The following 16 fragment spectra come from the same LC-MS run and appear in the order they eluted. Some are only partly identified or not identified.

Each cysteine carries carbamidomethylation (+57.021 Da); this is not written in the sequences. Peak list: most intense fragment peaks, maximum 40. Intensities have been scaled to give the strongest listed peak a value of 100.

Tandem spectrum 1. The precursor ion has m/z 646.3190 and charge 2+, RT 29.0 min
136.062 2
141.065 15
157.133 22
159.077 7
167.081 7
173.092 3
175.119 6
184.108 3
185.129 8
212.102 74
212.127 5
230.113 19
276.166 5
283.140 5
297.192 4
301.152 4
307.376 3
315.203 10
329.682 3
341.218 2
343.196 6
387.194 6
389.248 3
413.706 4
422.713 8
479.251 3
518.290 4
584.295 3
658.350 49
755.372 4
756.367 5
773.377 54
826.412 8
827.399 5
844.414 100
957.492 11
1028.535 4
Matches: unknown

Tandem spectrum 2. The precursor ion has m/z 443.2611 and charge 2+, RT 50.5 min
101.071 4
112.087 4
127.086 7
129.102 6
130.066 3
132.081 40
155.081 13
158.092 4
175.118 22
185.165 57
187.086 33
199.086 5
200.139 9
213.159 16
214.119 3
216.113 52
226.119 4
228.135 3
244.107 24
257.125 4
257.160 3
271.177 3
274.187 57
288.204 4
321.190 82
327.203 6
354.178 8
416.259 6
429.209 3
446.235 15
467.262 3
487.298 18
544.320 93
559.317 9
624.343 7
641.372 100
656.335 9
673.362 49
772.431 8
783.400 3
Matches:
  LVNIGDVR | 98%
Precursor mass error: -0.4 ppm
Explained intensity: 33%
Bond coverage: 6 of 7
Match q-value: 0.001
Protein match: O-acetylhomoserine/O-acetylserine sulfhydrylase (metY, Q1LEF8)
Protein's organism: Cupriavidus metallidurans
Order not fixed by the main ion series: G5-D6
Explained peaks: y1 at 175.12, y2 at 274.19, y4 at 446.24, y5 at 559.32, y6 at 673.36, y7 at 772.43, b2 at 213.16, b3 at 327.20, y1-NH3 at 158.09, y2-NH3 at 257.16, y4-NH3 at 429.21, y6-NH3 at 656.34, a2 at 185.17, imm(R-NH3) at 112.09
Likely interfering peptide: GWPGAQLR/2 at m/z 442.74, with b2 at 244.11, y2 at 288.20, y3 at 416.26, y4 at 487.30, y5 at 544.32, y6 at 641.37

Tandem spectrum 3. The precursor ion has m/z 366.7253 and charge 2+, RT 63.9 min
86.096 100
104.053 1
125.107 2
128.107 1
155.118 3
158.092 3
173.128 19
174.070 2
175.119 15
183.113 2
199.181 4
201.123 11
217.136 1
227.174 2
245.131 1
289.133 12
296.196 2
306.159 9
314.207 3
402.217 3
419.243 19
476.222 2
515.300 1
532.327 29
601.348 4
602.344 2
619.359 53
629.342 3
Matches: no peptide assigned

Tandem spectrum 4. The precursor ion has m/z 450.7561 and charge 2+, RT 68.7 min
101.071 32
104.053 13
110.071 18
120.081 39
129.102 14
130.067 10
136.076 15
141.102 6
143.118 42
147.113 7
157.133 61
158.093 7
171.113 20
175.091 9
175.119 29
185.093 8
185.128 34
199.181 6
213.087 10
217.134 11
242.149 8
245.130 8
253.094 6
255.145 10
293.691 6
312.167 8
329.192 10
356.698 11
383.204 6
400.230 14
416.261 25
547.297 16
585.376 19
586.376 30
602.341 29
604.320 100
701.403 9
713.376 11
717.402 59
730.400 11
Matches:
  GLQWGALR | 85%
Precursor mass error: -0.1 ppm
Explained intensity: 27%
Bond coverage: 4 of 7
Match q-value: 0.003
Protein match: Sulfatase-modifying factor enzyme-like domain-containing protein (Rmet_2565, Q1LK84)
Protein's organism: Cupriavidus metallidurans
Order not fixed by the main ion series: G1-L2, G5-L7
Explained peaks: y1 at 175.12, y4 at 416.26, y5 at 602.34, y6 at 730.40, b2 at 171.11, y1-NH3 at 158.09, y6-NH3 at 713.38, a2 at 143.12, int. GAL at 242.15, imm(Q) at 101.07
Likely interfering peptide: ALIGFAGPR/2 at m/z 451.27, with b2 at 185.13, y3 at 329.19, y4 at 400.23, y5 at 547.30, y6 at 604.32, y7 at 717.40

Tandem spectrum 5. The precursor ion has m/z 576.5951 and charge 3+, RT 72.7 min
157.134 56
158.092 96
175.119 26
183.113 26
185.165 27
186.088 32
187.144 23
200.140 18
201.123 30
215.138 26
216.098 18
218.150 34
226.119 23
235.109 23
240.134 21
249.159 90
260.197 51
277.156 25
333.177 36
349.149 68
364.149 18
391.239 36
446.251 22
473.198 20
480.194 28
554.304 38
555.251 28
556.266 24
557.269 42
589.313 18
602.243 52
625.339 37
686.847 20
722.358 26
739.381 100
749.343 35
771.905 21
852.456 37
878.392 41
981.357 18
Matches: not identified
Part of the spectrum fits: YIKDDNELNAYMLK/3 at m/z 577.29, with y2 at 260.20, b2 at 277.16, y3 at 391.24, y4 at 554.30, y5 at 625.34, y6 at 739.38, b6 at 749.34, b7 at 878.39

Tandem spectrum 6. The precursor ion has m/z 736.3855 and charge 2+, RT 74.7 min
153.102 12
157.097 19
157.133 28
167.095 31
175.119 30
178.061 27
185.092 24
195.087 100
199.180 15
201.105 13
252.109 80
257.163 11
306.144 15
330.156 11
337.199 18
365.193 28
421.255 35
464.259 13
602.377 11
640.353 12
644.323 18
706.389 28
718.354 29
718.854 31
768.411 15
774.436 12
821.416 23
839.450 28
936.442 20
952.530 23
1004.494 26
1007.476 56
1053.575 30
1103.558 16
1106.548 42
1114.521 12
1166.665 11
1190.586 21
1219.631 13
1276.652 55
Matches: none found

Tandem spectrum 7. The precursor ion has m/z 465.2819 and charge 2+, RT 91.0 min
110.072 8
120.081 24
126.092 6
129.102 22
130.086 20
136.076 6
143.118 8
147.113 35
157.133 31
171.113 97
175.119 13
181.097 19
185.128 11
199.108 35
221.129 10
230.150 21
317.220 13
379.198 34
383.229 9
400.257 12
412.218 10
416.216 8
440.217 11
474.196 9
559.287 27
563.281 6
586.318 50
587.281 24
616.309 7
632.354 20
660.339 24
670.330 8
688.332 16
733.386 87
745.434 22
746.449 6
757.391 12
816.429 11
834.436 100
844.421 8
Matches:
  AIIGTWLR | 50%
Explained peaks: y1 at 175.12, y5 at 632.35, y6 at 745.43, b2 at 185.13, a2 at 157.13

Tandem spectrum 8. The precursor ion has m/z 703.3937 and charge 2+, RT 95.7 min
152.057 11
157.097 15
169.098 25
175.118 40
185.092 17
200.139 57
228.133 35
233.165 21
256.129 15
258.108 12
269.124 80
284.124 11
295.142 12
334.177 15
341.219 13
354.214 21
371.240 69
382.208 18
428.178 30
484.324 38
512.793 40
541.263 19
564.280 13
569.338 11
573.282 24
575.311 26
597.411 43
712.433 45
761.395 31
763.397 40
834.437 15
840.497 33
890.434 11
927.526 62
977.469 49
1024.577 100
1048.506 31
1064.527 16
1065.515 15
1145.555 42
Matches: no reliable match

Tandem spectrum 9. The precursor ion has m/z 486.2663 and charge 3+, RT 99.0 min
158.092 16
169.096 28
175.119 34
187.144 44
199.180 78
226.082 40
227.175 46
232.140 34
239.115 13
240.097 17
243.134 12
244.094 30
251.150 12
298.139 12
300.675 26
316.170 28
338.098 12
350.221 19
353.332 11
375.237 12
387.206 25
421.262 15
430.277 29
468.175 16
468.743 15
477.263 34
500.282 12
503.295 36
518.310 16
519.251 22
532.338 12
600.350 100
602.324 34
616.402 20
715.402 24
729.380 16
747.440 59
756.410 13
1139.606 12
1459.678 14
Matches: no peptide assigned

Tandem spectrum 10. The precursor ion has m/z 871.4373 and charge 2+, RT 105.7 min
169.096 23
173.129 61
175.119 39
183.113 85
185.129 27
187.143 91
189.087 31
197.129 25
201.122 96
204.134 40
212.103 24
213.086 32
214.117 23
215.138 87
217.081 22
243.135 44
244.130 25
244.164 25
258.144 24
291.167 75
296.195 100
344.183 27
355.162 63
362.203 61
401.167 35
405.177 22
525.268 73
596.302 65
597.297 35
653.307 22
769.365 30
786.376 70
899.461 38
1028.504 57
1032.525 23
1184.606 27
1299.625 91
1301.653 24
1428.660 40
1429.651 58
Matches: unassigned

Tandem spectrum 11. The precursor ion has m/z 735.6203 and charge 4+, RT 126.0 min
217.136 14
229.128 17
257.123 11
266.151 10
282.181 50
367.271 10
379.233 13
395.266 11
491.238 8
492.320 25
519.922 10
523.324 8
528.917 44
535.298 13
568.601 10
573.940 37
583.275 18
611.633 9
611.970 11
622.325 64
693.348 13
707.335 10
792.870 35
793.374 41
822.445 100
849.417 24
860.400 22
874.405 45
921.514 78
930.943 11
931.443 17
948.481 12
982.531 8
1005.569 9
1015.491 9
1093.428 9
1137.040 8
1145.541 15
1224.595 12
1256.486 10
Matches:
  GTPPALLPECFHNHGNYIVSLSNFVR | 60%
Explained peaks: y4 at 535.30, y5 at 622.33, y7 at 822.45, y8 at 921.51, y19(2+) at 1145.54, int. PPA at 266.15, int. PAL at 282.18, int. PPAL at 379.23, int. PALL at 395.27, int. PPALL at 492.32

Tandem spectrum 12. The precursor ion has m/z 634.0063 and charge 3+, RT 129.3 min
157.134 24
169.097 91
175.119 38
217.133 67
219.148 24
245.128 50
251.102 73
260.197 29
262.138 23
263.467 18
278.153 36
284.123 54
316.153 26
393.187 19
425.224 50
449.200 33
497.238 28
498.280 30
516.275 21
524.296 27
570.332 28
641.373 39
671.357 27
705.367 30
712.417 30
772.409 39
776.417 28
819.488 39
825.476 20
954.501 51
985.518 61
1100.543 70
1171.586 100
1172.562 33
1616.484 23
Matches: unidentified

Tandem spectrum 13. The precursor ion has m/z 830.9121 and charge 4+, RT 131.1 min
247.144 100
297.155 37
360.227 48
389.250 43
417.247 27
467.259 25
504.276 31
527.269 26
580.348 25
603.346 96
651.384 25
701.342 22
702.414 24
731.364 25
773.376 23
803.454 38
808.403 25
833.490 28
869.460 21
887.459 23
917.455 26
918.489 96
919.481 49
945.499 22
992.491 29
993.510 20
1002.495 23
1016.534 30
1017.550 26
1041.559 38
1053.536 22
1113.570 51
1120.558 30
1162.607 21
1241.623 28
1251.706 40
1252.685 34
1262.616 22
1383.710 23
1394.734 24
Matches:
  GQPLAYNKDNQEDKEPLFDTVDTVVDTLR | 90%
Precursor mass error: -0.5 ppm
Explained intensity: 28%
Bond coverage: 8 of 28
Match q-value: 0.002
Protein match: Argininosuccinate lyase (argH, Q1LJQ2)
Protein's organism: Cupriavidus metallidurans
Order not fixed by the main ion series: G1-A5, Y6-T20, T27-R29
Explained peaks: y3 at 389.25, y4 at 504.28, y5 at 603.35, y6 at 702.41, y7 at 803.45, y8 at 918.49, y9 at 1017.55, b5 at 467.26

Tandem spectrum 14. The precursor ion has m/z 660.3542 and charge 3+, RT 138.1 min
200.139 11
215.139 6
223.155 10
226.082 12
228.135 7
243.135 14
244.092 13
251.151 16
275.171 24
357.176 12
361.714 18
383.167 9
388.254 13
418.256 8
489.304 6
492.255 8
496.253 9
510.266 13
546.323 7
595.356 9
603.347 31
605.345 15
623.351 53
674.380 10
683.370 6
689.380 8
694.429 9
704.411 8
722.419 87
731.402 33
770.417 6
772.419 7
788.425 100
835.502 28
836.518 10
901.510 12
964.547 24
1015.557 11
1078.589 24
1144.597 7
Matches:
  LPNVGTTIFTVM(+15.99)SALAAEK | 60%
Explained peaks: y7 at 689.38, b7 at 683.37, y8-CH4SO at 772.42, y10-NH3(2+) at 510.27

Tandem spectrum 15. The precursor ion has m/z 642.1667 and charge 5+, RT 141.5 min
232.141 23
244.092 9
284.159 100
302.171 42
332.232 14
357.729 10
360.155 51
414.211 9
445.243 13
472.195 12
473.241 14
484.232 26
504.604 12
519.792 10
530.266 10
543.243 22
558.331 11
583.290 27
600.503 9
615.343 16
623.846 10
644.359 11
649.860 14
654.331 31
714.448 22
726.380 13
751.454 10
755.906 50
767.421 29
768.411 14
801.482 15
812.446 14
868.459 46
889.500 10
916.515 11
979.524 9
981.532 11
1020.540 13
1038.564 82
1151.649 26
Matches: no reliable match

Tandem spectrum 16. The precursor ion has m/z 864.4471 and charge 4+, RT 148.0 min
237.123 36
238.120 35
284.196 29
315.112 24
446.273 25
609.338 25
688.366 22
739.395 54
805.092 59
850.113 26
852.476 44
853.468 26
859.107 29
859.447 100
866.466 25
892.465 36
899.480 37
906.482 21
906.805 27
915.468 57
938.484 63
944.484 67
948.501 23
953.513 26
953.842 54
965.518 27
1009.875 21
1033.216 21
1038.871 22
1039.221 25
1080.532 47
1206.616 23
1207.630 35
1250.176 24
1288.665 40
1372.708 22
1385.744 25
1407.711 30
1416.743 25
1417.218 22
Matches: no peptide assigned

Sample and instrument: The sample was obtained from Cupriavidus metallidurans CH34. Ultrasonication, ultracentrifugation into soluble and membrane fractions, SP3 digestion with trypsin/Lys-C, C18 cleanup; 180 min nanoLC gradient, Orbitrap Exploris 480 with FAIMS, label-free. Sample conditions: medium: Tris-buffered mineral salt medium with sodium gluconate. The sample was digested using trypsin. The instrument was Orbitrap Exploris 480, and the fragmentation method was HCD.